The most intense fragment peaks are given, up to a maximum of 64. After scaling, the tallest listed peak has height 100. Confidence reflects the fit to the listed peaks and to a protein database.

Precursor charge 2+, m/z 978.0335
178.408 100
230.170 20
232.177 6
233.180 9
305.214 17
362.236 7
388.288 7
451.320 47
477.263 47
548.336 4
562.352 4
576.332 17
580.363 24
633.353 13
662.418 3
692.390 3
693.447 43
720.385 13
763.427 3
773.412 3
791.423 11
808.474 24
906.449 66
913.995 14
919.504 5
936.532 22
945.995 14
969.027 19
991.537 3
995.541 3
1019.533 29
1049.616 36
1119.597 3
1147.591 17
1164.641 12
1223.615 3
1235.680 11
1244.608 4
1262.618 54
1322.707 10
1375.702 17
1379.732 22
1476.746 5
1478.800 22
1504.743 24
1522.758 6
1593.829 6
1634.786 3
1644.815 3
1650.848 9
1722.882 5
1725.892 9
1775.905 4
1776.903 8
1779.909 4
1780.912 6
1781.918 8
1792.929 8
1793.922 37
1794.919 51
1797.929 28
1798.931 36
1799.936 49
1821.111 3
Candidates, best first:
1. (tmtpro)-GDVGSADIQDLEK(tmtpro), high
Molecular formula: C71[13C]14H141N17[15N]4O30
Calculated mass: 1954.0504 Da
Precursor error: +1.0 ppm
Explained intensity: 59%
Assignments: cleaved tag at 305.214, b1 at 362.236, y1 at 451.320, b2 at 477.263, a3 at 548.336, y2-H2O at 562.352, b3 at 576.332, y2 at 580.363, b4 at 633.353, a5 at 692.390, y3 at 693.447, b5 at 720.385, a6 at 763.427, b6-H2O at 773.412, b6 at 791.423, y4 at 808.474, b7 at 906.449, y5-NH3 at 919.504, y5 at 936.532, prec-H2O^2 at 969.027, a8 at 991.537, b8 at 1019.533, y6 at 1049.616, a9 at 1119.597, b9 at 1147.591, y7 at 1164.641, y8 at 1235.680, b10-H2O at 1244.608, b10 at 1262.618, y9 at 1322.707, b11 at 1375.702, y10 at 1379.732, a12 at 1476.746, y11 at 1478.800, b12 at 1504.743, y12 at 1593.829

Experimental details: Organism: Homo sapiens. Sample conditions: strain: HCT116; material: cell lysate; extract: soluble fraction after 48-58 °C heat gradient; multiplexed treatments: water control, O-acetyl-ADP-ribose, ADP-ribose, nicotinamide, NAD, AMP (1 mM each). Protease for the digest: trypsin. How were the spectra acquired? On Orbitrap Fusion Lumos, using HCD.